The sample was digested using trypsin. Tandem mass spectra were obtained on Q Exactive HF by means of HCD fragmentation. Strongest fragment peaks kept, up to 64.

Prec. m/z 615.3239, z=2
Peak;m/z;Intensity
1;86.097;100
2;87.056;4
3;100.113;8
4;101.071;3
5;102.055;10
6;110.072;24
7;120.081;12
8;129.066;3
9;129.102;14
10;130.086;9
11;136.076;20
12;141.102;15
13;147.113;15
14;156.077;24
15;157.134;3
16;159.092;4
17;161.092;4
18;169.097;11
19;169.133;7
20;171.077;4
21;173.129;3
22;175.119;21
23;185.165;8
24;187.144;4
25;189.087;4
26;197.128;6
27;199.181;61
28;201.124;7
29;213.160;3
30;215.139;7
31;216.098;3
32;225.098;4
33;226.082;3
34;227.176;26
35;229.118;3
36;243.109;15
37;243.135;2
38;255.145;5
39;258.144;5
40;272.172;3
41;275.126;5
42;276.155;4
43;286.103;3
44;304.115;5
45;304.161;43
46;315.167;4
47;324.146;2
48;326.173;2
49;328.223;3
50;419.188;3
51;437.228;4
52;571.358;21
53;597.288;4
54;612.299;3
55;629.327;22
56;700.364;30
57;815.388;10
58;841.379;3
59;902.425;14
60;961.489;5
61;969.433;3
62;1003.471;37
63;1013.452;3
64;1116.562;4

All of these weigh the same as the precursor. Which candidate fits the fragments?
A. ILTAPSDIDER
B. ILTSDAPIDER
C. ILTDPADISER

B, peptide ILTSDAPIDER.

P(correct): 0.99
Marked peaks: y1 (175.119), y2 (304.161), y3 (419.188), y5 (629.327), y5++ (315.167), y6 (700.364), y7 (815.388), y8 (902.425), y9 (1003.471), y10 (1116.562), b2 (227.176), b3 (328.223), y5-NH3 (612.299), a2 (199.181), internal-AP-CO (141.102), internal-TS-CO (161.092), internal-AP (169.097), internal-TS-H2O (171.077), internal-LT-CO (187.144), internal-TS (189.087), internal-LT-H2O (197.128), internal-ID-CO (201.124), internal-LT (215.139), internal-ID (229.118), internal-TSD-H2O (286.103), internal-TSD (304.115), internal-PID (326.173), Imm-L/I (86.097), Imm-E (102.055)